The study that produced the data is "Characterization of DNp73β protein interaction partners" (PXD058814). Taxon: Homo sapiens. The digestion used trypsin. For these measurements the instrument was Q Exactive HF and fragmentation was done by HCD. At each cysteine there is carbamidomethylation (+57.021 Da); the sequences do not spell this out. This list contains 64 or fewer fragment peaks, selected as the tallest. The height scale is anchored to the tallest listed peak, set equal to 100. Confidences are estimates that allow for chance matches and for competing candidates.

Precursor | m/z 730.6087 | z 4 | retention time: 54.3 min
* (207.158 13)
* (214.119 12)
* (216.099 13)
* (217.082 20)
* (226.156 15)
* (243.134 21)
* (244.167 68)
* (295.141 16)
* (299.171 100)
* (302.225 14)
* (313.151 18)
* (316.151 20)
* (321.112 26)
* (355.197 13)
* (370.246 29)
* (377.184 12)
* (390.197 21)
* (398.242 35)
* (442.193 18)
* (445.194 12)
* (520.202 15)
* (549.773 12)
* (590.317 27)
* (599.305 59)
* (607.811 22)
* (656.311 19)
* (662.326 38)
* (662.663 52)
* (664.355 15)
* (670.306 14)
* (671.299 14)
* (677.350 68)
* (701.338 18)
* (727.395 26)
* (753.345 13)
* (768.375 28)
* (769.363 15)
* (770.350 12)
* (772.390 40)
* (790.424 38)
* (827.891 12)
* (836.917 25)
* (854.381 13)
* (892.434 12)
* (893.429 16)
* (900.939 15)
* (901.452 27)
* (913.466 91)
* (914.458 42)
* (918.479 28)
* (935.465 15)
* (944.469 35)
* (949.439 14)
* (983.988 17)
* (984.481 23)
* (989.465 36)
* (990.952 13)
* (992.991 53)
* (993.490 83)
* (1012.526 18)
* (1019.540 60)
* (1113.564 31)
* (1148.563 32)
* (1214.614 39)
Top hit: AINVYGTSEPSQESELTTVGEKPEEPK (confidence 0.99)
Elemental formula: C125H199N31O49 | Monoisotopic mass: 2918.4033 Da | Mass error: +0.8 ppm | Bonds covered: 15 of 26 | Source protein: Myosin light chain kinase, smooth muscle (MYLK, Q15746) | Protein positions: 1406-1432 | Precursor neutral mass: 2918.406 Da | Order not shown by the fragments: A1-N3, Y5-E9, S14-E15, G20-E21, P23-E25, P26-K27
Ion assignments: internal NV = 214.119, internal SQ = 216.099, internal SE = 217.082, y2-18 = 226.156, y6^3 = 243.134, y2 = 244.167, internal PSQ-18 = 295.141, b3 = 299.171, internal PSQ = 313.151, y3-18 = 355.197, a4 = 370.246, internal NVY = 377.184, b4 = 398.242, internal EPSQ = 442.193, y5 = 599.305, y11^2 = 607.811, y18^3 = 662.326, y18^3 M+1 = 662.663, y12^2 = 664.355, y6 = 727.395, y14^2 = 772.390, y15^2 = 836.917, y16-17^2 = 892.434, y16^2 = 900.939, y8 = 913.466, b9 = 935.465, y17^2 = 944.469, y18-18^2 = 983.988, y18-17^2 = 984.481, y18^2 = 992.991, y18^2 M+1 = 993.490, y9 = 1012.526, y10 = 1113.564, y11 = 1214.614